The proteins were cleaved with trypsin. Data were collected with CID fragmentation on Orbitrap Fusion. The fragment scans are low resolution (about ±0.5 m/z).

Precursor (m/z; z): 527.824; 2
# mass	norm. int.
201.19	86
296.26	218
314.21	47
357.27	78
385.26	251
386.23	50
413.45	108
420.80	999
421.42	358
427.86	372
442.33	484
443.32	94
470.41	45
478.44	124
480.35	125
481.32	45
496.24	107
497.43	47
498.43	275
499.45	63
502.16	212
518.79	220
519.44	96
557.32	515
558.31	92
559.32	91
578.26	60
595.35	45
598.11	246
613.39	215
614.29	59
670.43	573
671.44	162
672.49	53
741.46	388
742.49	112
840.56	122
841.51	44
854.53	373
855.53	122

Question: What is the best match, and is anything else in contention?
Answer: VTLALDPGLR (confidence 0.99)

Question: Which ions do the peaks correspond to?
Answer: y_4 at 442.33; y_5 at 557.32; y_6 at 670.43; y_7 at 741.46; y_8 at 854.53; y_8^2 at 427.86; y_9^2 at 478.44; b_2 at 201.19; b_3 at 314.21; b_4 at 385.26; b_5 at 498.43; b_6 at 613.39; b_3-H2O at 296.26; b_5-H2O at 480.35; b_6-H2O at 595.35; a_4 at 357.27; a_5 at 470.41; precursor-H2O^2 at 518.79; b_4 iso1 at 386.23; y_4 iso1 at 443.32; b_5-H2O iso1 at 481.32; b_5 iso1 at 499.45; y_5 iso1 at 558.31; b_6 iso1 at 614.29; y_6 iso1 at 671.44; y_7 iso1 at 742.49; y_8 iso1 at 855.53

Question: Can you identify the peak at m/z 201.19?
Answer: Peak m/z 201.19 -> b_2: the first 2 residues (VT), charge 1+.

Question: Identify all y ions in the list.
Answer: y4, y5, y6, y7, y8 and y9.